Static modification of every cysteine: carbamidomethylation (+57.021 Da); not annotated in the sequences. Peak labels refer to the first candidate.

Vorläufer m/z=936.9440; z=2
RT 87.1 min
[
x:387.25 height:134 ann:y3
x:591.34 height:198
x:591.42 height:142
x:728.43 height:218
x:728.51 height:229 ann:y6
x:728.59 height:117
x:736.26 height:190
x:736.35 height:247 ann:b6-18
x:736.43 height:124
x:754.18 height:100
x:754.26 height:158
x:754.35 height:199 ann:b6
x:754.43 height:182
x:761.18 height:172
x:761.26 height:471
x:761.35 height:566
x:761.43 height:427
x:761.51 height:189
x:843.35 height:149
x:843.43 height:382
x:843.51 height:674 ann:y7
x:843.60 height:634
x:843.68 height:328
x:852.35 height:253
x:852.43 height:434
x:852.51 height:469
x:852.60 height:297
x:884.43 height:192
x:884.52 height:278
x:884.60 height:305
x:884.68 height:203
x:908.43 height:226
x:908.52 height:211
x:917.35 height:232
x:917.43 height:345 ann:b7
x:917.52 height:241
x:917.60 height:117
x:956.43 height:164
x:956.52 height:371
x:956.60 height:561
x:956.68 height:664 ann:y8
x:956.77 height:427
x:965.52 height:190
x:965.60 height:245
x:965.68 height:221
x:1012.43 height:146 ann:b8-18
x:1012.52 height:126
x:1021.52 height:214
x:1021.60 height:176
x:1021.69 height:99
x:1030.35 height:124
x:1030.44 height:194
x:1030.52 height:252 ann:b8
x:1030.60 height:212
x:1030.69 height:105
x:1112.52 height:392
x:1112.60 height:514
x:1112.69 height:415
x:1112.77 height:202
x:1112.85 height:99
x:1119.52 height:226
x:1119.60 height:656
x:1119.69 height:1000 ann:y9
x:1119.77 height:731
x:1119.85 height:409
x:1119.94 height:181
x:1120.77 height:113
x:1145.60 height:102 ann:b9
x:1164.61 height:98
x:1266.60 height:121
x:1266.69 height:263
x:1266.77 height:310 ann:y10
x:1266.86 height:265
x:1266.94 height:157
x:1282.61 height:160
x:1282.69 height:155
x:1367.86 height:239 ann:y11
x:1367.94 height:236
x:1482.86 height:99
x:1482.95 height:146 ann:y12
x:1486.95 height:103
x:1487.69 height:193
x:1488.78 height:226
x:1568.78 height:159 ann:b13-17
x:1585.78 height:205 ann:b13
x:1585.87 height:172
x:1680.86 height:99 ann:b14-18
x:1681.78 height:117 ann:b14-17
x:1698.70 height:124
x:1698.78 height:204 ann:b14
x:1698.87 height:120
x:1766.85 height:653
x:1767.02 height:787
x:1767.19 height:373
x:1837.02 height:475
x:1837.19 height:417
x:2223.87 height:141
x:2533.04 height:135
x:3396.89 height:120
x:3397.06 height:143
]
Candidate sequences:
1) DM[+15.9949]QDTFYLDNNLVLR, 90%
PTMs: oxidation on M2; Formula: C81H125N21O28S; Calculated monoisotopic mass: 1871.8724 Da; Mass error: +0.6 ppm; Explained intensity: 20%; Bond coverage: 10 of 14; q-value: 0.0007; Source protein: Phenylalanine--tRNA ligase alpha subunit (pheS, Q6MT17); Position in protein: 154-168; Order not shown by the fragments: D1-Q3, N10-L12

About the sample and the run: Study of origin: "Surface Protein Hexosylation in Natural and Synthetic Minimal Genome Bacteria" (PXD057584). Species listed for the study: Mycoplasmoides genitalium G37 and Mycoplasma mycoides subsp. capri str. GM12. Stationary-phase cells grown in SP4 with maltose, PBS-washed, osmotically lysed, membranes pelleted at 36,000 x g; Rapigest, reduction/alkylation, trypsin/Lys-C digest, C18 cleanup; nanoLC C18 on Orbitrap Velos Pro, top-18 CID DDA. Recorded for this sample: strain: JCVI-Syn3A; material: membrane-enriched cell fraction; genotype: synthetic minimal genome; medium: SP4 medium with 3 mg/mL maltose; time: stationary phase; extract: trypsin/Lys-C digest, C18 cleanup. Enzyme used for proteolysis: trypsin. Source instrument: LTQ Orbitrap Velos Pro. Fragment masses are of low resolution, good to about 0.5 m/z.